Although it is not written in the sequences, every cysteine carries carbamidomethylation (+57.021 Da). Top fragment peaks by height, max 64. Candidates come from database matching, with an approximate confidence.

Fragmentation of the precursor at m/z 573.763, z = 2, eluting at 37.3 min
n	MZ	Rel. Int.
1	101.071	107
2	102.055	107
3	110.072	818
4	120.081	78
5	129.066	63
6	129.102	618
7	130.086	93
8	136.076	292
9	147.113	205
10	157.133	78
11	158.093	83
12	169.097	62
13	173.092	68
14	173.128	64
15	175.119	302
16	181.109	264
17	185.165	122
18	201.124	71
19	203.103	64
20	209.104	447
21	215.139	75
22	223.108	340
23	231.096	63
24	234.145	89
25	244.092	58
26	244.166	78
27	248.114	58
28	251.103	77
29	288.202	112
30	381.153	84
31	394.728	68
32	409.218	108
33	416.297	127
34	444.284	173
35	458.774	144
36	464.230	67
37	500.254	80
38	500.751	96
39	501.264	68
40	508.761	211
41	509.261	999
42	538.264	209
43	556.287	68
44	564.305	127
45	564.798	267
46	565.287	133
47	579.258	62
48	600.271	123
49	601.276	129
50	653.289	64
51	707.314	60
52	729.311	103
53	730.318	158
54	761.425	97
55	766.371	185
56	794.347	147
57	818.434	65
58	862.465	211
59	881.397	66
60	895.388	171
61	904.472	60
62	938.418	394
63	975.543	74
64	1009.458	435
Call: HAGDIDEAYR [99%]
Chemical formula: C48H71N15O18
Share of listed intensity explained: 38%
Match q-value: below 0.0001
Protein match: N-alpha-acetyltransferase 15, NatA auxiliary subunit (DPMN_159697, A0A9D4IN35)
Observed mass: 1145.511 Da
Order not shown by the fragments: A8-Y9
Explained peaks: 102.055 imm. E, 110.072 imm. H, 136.076 imm. Y, 158.093 y1-NH3, 175.119 y1, 181.109 a2, 209.104 b2, 244.092 int. AGD, 248.114 b3-H2O, 381.153 b4, 409.218 y3, 538.264 y4, 653.289 y5, 766.371 y6, 881.397 y7, 938.418 y8, 1009.458 y9

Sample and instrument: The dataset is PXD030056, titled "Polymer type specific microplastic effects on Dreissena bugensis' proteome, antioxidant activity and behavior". The sample material stems from Dreissena rostriformis bugensis. The sample: material: digestive gland. Protein digestion was performed with trypsin. For these measurements the instrument was Q Exactive HF-X.